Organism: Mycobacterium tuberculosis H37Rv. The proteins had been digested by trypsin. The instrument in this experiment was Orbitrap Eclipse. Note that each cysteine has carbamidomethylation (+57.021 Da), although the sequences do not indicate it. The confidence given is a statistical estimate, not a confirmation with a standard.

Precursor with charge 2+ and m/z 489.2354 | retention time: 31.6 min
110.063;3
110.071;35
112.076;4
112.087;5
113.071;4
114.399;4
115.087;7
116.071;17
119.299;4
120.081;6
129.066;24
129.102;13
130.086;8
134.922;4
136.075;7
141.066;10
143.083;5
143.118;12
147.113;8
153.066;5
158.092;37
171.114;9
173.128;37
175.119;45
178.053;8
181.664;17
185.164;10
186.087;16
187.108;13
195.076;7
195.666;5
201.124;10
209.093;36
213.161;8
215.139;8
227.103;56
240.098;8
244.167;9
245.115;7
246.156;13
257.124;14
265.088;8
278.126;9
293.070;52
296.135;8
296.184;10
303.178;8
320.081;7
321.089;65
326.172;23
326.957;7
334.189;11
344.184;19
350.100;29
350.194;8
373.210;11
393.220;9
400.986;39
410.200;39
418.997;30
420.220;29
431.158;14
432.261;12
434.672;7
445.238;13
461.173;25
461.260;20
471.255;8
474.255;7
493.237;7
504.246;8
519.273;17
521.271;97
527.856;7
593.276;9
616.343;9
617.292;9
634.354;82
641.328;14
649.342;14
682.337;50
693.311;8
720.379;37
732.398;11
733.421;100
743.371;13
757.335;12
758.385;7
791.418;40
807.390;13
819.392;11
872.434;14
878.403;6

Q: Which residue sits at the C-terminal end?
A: It is arginine (R).

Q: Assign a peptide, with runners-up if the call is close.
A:
1) SAHYCLAR: 95%

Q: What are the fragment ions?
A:
imm(H) 110.071
imm(R-NH3) 112.087
imm(Y) 136.075
b2-H2O 141.066
y1-NH3 158.092
y1 175.119
y2 246.156
b3-H2O 278.126
b3 296.135
y6²⁺ 410.200
y4 519.273
y5 682.337
y6 819.392

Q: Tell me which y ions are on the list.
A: y1, y2, y4, y5 and y6.

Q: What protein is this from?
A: Mycolipanoate synthase (msl3, A0A089QRB9), residues 1134 to 1141.

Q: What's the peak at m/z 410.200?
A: The ion y6²⁺ gives the peak at m/z 410.200; it corresponds to the last 6 residues (HYCLAR), charge 2+.